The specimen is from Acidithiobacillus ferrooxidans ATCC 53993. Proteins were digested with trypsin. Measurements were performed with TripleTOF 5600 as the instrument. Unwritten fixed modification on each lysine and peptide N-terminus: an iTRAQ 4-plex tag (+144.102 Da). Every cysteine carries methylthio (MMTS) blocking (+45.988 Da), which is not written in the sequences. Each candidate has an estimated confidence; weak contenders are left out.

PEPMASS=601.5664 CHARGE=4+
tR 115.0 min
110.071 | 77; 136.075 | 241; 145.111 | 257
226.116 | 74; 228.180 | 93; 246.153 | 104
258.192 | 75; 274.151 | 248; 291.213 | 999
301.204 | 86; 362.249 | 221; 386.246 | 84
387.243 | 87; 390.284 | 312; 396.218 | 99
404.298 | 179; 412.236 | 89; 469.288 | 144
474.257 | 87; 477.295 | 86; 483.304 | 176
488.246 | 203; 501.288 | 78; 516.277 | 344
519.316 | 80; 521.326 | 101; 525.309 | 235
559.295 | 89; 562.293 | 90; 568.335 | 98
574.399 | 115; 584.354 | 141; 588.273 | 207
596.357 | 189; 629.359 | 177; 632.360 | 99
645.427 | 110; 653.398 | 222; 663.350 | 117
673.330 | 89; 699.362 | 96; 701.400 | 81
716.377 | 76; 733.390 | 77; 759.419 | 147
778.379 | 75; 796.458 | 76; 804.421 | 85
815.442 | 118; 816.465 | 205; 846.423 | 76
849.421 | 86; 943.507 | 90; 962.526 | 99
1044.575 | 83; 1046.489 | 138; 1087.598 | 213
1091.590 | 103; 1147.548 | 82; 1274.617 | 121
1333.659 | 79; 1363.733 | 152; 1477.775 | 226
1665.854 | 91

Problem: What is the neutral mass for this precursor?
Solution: The value is 2402.236 Da, the product of (m/z − 1.00728) and 4.

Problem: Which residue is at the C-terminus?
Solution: Residue: lysine (K).

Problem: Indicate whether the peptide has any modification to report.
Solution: No reportable modification.

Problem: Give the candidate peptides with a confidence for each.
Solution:
1. AGSTTHFEAEVAAENVAAVIK (99%)

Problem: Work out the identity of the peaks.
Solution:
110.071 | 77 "immonium H"; 136.075 | 241 "?"; 145.111 | 257 "cleaved tag"
226.116 | 74 "?"; 228.180 | 93 "?"; 246.153 | 104 "?"
258.192 | 75 "?"; 274.151 | 248 "?"; 291.213 | 999 "y1"
301.204 | 86 "?"; 362.249 | 221 "?"; 386.246 | 84 "?"
387.243 | 87 "?"; 390.284 | 312 "?"; 396.218 | 99 "?"
404.298 | 179 "y2"; 412.236 | 89 "?"; 469.288 | 144 "?"
474.257 | 87 "?"; 477.295 | 86 "?"; 483.304 | 176 "?"
488.246 | 203 "b8^2"; 501.288 | 78 "?"; 516.277 | 344 "?"
519.316 | 80 "?"; 521.326 | 101 "?"; 525.309 | 235 "?"
559.295 | 89 "?"; 562.293 | 90 "b5"; 568.335 | 98 "?"
574.399 | 115 "y4"; 584.354 | 141 "?"; 588.273 | 207 "b10^2"
596.357 | 189 "?"; 629.359 | 177 "?"; 632.360 | 99 "?"
645.427 | 110 "?"; 653.398 | 222 "?"; 663.350 | 117 "?"
673.330 | 89 "b12^2"; 699.362 | 96 "b6"; 701.400 | 81 "?"
716.377 | 76 "?"; 733.390 | 77 "?"; 759.419 | 147 "?"
778.379 | 75 "?"; 796.458 | 76 "?"; 804.421 | 85 "?"
815.442 | 118 "?"; 816.465 | 205 "?"; 846.423 | 76 "b7"
849.421 | 86 "?"; 943.507 | 90 "?"; 962.526 | 99 "?"
1044.575 | 83 "?"; 1046.489 | 138 "b9"; 1087.598 | 213 "?"
1091.590 | 103 "?"; 1147.548 | 82 "?"; 1274.617 | 121 "b11"
1333.659 | 79 "?"; 1363.733 | 152 "?"; 1477.775 | 226 "?"
1665.854 | 91 "?"

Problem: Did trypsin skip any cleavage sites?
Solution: Count: 0.